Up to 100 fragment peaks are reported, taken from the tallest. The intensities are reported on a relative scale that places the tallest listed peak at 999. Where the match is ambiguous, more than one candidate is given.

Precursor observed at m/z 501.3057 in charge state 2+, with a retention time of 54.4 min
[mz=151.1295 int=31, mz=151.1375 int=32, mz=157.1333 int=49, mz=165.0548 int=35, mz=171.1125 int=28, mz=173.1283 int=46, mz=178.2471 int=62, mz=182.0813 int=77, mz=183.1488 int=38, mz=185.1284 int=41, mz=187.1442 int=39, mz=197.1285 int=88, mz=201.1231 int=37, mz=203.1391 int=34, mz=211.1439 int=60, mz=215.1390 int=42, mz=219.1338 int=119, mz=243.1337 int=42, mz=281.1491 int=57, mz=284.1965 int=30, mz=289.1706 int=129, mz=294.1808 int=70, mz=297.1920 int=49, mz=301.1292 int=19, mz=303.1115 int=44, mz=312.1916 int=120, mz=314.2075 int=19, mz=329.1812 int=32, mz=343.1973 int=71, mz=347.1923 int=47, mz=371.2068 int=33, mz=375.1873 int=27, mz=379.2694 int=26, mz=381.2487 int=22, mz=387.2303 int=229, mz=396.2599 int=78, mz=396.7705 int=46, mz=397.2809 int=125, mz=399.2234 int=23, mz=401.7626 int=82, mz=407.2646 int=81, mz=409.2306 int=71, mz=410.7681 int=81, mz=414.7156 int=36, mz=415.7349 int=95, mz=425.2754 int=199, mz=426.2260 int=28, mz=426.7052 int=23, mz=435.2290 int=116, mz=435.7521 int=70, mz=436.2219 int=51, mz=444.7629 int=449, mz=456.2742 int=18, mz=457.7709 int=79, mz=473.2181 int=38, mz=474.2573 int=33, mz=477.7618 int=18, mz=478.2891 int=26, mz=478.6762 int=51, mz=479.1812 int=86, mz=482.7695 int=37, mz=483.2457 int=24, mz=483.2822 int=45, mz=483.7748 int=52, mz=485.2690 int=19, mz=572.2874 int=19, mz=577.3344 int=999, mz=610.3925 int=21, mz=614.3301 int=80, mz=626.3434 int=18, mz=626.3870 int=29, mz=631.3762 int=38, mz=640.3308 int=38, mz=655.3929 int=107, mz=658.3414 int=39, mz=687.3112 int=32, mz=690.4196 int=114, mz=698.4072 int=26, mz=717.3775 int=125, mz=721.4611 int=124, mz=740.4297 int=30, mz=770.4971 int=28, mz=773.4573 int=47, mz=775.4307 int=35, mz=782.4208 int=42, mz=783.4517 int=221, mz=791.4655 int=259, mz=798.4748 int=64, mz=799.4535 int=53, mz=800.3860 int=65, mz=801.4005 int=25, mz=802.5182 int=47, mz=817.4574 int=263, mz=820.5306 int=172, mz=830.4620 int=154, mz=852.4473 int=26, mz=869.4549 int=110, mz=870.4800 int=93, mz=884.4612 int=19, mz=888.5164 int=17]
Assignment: LPTLPAKVY
Est. probability: 99%
Mods: none
Elemental formula: C49H80N10O12
Matched intensity: 51%
Cleavages seen: 6 of 8
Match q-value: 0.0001
Protein: Neutrophil cytosol factor 4 (NCF4, Q15080)
Position in protein: 86-94
Organism: Homo sapiens
Assignments: 182.08 [y(1)+], 281.15 [y(2)+], 577.33 [y(5)+], 289.17 [y(5)++], 690.42 [y(6)+], 791.47 [y(7)+], 888.52 [y(8)+], 444.76 [y(8)++], 211.14 [b(2)+], 312.19 [b(3)+], 425.28 [b(4)+], 721.46 [b(7)+], 820.53 [b(8)+], 410.77 [b(8)++], 773.46 [y(7)-H2O+], 387.23 [y(7)-H2O++], 294.18 [b(3)-H2O+], 407.26 [b(4)-H2O+], 802.52 [b(8)-H2O+], 401.76 [b(8)-H2O++], 183.15 [a(2)+], 284.20 [a(3)+], 397.28 [a(4)+], 187.14 [int TL-CO], 197.13 [int TL-H2O], 215.14 [int TL], 297.19 [int PAK], 396.26 [int PAKV]
Likely interfering peptide: GLIDKVNEL (2+), giving 171.11 [b(2)+], 375.19 [y(3)+], 399.22 [b(4)+], 474.26 [y(4)+], 626.39 [b(6)+], 717.38 [y(6)+], 740.43 [b(7)+], 830.46 [y(7)+]

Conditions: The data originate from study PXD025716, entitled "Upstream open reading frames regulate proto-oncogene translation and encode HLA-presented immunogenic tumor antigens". Derived from Homo sapiens. Recorded for this sample: material: CD34-enriched hematopoietic progenitor cells from mobilized blood; clinical group: benign (no hematological malignancy); extract: HLA class I peptides (W6/32 immunoaffinity); method: nano-LC-MS/MS, Orbitrap Fusion Lumos, CID, positive. Was there a digestion step? No, the peptides were measured without protease treatment. Peptides were fragmented with CID.